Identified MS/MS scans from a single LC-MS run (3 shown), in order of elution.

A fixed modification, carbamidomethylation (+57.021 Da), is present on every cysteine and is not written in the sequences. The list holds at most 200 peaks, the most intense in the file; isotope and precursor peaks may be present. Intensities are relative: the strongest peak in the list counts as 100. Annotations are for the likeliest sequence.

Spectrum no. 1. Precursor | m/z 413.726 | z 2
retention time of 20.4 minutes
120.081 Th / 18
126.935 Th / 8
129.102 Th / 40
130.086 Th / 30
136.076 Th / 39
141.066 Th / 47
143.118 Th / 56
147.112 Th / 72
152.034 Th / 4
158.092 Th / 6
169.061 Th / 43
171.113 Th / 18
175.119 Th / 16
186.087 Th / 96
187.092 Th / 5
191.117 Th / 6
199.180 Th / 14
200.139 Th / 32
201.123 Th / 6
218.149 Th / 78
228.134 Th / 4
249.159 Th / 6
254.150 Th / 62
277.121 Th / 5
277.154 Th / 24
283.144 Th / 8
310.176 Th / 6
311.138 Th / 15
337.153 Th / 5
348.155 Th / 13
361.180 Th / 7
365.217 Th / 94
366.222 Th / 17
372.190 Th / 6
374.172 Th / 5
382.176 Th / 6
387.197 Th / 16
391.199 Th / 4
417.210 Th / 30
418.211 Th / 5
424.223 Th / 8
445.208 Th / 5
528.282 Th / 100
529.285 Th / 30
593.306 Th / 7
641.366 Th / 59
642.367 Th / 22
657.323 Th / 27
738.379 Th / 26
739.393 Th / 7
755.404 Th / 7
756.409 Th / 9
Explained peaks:
- y1, 147.112
- y2, 218.149
- y3, 365.217
- y4, 528.282
- y5, 641.366
- y6, 755.404
- b2, 186.087
- y1-H2O, 129.102
- y1-NH3, 130.086
- y2-H2O, 200.139
- y2-NH3, 201.123
- y6-NH3, 738.379
- b2-NH3, 169.061
- b4-NH3, 445.208
- a2, 158.092
- internal-NI, 228.134
- internal-IY-CO, 249.159
- internal-IY, 277.154
- internal-YF-CO, 283.144
- internal-YF, 311.138
- internal-YFA, 382.176
- internal-NIY, 391.199
- internal-IYF, 424.223
- immonium F, 120.081
- immonium Y, 136.076
- b2 isotope, 187.092
- y3 isotope, 366.222
- y4 isotope, 529.285
- y5 isotope, 642.367
Call: ANIYFAK [high, 98%]
PTMs: none
Backbone bonds with an ion: 6 of 6
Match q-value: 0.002
Neutral mass: 825.437 Da

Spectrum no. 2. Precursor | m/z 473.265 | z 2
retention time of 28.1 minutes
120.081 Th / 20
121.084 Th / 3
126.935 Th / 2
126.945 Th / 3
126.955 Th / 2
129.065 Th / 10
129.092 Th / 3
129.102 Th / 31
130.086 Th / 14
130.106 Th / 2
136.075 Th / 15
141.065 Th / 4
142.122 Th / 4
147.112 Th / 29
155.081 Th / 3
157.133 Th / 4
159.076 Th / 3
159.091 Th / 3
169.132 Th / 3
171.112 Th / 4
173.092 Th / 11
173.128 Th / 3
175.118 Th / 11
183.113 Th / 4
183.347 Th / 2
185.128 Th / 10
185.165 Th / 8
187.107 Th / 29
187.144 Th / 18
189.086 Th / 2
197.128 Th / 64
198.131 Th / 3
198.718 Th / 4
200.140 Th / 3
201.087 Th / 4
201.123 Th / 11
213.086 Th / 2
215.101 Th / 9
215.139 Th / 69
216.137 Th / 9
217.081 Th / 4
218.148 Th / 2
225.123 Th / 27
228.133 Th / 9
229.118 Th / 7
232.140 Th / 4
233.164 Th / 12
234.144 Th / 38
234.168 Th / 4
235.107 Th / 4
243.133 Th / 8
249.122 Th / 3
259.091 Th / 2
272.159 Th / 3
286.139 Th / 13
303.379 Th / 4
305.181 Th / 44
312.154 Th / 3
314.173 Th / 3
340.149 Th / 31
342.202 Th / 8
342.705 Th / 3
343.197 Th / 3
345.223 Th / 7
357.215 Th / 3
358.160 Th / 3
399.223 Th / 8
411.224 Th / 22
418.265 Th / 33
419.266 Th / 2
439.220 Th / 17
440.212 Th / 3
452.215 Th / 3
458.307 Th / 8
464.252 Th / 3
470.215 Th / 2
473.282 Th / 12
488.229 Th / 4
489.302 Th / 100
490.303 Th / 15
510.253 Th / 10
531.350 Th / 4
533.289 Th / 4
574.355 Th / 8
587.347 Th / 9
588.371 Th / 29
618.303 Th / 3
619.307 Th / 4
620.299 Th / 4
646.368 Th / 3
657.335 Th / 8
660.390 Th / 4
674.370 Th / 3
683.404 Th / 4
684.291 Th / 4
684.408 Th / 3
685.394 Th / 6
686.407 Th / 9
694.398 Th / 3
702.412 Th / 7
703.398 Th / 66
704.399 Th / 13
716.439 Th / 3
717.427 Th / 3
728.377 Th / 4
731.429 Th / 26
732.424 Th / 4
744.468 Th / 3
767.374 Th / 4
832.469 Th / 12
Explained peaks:
- y1, 147.112
- y2, 234.144
- y3, 305.181
- y4, 418.265
- y5, 489.302
- y6, 588.371
- y7, 703.398
- b2, 243.133
- b3, 358.160
- y1-H2O, 129.102
- y1-NH3, 130.086
- y4-NH3²⁺, 201.123
- y7-H2O²⁺, 343.197
- b2-H2O, 225.123
- b3-H2O, 340.149
- b4-H2O, 439.220
- b5-H2O, 510.253
- a2, 215.139
- internal-AS-H2O, 141.065
- internal-AL-CO, 157.133
- internal-AS, 159.076
- internal-VA, 171.112
- internal-AL, 185.128
- internal-DV-CO, 187.107
- internal-DV, 215.101
- internal-LD, 229.118
- internal-LAS, 272.159
- internal-DVA, 286.139
- internal-LDVA, 399.223
- y1-H2O isotope, 130.106
- y4 isotope, 419.266
- y5 isotope, 490.303
- y7 isotope, 704.399
Call: ELDVALASK [high, 99%]
PTMs: none
Backbone bonds with an ion: 7 of 8
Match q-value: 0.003
Neutral mass: 944.515 Da

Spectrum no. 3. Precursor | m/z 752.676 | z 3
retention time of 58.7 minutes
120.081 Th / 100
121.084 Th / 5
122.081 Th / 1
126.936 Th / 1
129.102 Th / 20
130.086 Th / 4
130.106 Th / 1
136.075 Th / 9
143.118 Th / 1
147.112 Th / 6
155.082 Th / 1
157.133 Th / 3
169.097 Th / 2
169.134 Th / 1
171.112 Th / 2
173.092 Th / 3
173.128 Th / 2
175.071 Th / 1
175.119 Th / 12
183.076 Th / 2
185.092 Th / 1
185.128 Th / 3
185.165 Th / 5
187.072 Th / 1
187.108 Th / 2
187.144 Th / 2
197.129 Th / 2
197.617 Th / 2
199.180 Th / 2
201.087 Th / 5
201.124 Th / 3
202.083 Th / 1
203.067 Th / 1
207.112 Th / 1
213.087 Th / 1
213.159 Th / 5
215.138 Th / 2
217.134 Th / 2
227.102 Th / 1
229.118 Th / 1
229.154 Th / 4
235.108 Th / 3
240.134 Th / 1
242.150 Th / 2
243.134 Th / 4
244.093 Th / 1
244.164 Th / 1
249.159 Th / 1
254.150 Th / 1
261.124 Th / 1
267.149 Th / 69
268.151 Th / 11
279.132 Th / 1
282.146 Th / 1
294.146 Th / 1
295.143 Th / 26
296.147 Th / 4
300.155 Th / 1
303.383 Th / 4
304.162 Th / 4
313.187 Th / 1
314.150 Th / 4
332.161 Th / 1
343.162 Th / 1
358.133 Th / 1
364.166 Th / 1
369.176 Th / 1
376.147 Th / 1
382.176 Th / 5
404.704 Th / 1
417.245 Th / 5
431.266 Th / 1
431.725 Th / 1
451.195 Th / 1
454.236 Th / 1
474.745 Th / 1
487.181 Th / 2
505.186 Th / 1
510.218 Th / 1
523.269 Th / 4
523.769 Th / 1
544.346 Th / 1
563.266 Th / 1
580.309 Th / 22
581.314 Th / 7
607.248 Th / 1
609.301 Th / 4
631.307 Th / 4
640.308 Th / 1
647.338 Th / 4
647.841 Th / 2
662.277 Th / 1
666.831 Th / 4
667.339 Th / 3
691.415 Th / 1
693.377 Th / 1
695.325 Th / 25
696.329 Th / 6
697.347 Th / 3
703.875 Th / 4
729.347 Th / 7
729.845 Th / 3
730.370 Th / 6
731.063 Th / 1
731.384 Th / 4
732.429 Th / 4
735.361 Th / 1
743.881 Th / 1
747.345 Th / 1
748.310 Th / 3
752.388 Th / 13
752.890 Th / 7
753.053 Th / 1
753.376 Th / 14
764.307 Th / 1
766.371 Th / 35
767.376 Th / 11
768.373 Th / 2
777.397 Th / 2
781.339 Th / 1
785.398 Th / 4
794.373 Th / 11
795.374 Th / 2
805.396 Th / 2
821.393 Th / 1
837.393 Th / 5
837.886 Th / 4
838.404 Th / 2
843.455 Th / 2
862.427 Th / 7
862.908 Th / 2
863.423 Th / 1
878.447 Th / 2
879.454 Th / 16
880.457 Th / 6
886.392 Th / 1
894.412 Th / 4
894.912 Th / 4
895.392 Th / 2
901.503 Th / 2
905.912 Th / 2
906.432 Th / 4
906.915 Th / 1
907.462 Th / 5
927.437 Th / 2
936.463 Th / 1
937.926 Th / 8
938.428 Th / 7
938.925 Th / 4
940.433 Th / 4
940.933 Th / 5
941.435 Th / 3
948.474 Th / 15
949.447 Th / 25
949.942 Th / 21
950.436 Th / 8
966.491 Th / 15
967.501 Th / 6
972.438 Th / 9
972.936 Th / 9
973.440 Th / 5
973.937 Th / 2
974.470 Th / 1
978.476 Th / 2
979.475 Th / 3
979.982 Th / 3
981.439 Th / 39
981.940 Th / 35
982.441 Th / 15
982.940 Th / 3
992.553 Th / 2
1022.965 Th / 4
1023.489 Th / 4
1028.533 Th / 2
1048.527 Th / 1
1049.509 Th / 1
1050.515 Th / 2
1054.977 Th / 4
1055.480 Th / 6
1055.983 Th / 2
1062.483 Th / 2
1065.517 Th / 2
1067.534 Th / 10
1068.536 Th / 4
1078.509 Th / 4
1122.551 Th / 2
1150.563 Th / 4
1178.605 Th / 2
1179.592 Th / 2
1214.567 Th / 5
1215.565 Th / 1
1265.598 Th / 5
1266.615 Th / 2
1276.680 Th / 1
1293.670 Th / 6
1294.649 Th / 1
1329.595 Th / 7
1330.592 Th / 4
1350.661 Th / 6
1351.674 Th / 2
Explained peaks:
- y1, 175.119
- y2, 304.162
- y3, 417.245
- y4, 580.309
- y6, 766.371
- y7, 879.454
- y8, 966.491
- y9, 1067.534
- y10, 1214.567
- y11, 1329.595
- y12²⁺, 729.347
- y14²⁺, 837.393
- y15²⁺, 894.412
- y16²⁺, 937.926
- y17²⁺, 981.439
- y18²⁺, 1054.977
- b2, 295.143
- b3, 382.176
- b14²⁺, 781.339
- y4-NH3²⁺, 282.146
- y7-NH3, 862.427
- y8-H2O, 948.474
- y8-H2O²⁺, 474.745
- y9-NH3, 1050.515
- y11-CH4SO, 1265.598
- y12-CH4SO²⁺, 697.347
- y17-CH4SO²⁺, 949.447
- y17-H2O²⁺, 972.438
- b3-H2O, 364.166
- b4-H2O, 451.195
- a2, 267.149
- internal-LA-CO, 157.133
- internal-SL-CO, 173.128
- internal-SS, 175.071
- internal-LA, 185.128
- internal-AD, 187.072
- internal-SL, 201.124
- internal-SN, 202.083
- internal-FS-CO, 207.112
- internal-LE-CO, 215.138
- internal-FS, 235.108
- internal-LE, 243.134
- internal-LAD, 300.155
- internal-SSNS, 376.147
- immonium F, 120.081
- immonium Y, 136.075
- immonium F isotope, 121.084
- a2 isotope, 268.151
- b2 isotope, 296.147
- y4 isotope, 581.314
- y12²⁺ isotope, 729.845
- y6 isotope, 767.376
- y6 2nd isotope, 768.373
- y7 isotope, 880.457
- y15²⁺ isotope, 894.912
- y16²⁺ isotope, 938.428
- y16²⁺ 2nd isotope, 938.925
- y17-CH4SO²⁺ isotope, 949.942
- y17-CH4SO²⁺ 2nd isotope, 950.436
- y8 isotope, 967.501
- y17-H2O²⁺ isotope, 972.936
- y17-H2O²⁺ 2nd isotope, 973.440
- y17-H2O²⁺ 3rd isotope, 973.937
- y17²⁺ isotope, 981.940
- y17²⁺ 2nd isotope, 982.441
- y17²⁺ 3rd isotope, 982.940
- y18²⁺ isotope, 1055.480
- y18²⁺ 2nd isotope, 1055.983
- y9 isotope, 1068.536
- y10 isotope, 1215.565
- y11 isotope, 1330.592
Call: FFSSNSEKDM[Oxidation]TSLADYLER [high, 98%]
PTMs: oxidation on M10
Backbone bonds with an ion: 17 of 18
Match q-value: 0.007
Neutral mass: 2255.006 Da

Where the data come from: Proteolysis: trypsin. For these spectra the fragmentation method was HCD.